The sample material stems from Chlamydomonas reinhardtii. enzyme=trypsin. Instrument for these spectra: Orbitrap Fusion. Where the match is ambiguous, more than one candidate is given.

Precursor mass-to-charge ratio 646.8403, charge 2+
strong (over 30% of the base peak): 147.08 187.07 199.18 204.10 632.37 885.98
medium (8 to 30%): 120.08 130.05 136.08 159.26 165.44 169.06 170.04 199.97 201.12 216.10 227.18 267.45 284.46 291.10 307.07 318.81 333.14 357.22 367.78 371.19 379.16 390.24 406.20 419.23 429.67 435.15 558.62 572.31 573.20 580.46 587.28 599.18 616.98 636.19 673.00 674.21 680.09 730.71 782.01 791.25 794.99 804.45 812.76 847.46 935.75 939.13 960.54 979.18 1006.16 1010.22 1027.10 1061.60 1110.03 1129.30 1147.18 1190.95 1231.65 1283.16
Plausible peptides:
1. LLYLESQLEGQ [very strong]
Formula: C58H93N13O20; Calculated monoisotopic mass: 1291.6660 Da; Cleavages seen: 7 of 10; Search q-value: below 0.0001; Source protein: non-specific serine/threonine protein kinase (CHLRE_05g232750v5, Q6UPR2); Residues: 515-525; Taxon: Chlamydomonas reinhardtii; Measured neutral mass: 1291.666 Da; Order taken from the database: L4-E5, S6-Q7
Ions assigned:
y1-NH3: 130.05
immonium Y: 136.08
y1: 147.08
y2-NH3: 187.07
a2: 199.18
y2: 204.10
b2: 227.18
y3: 333.14
b3: 390.24
int YLE: 406.20
b5: 632.37
b7: 847.46
b8: 960.54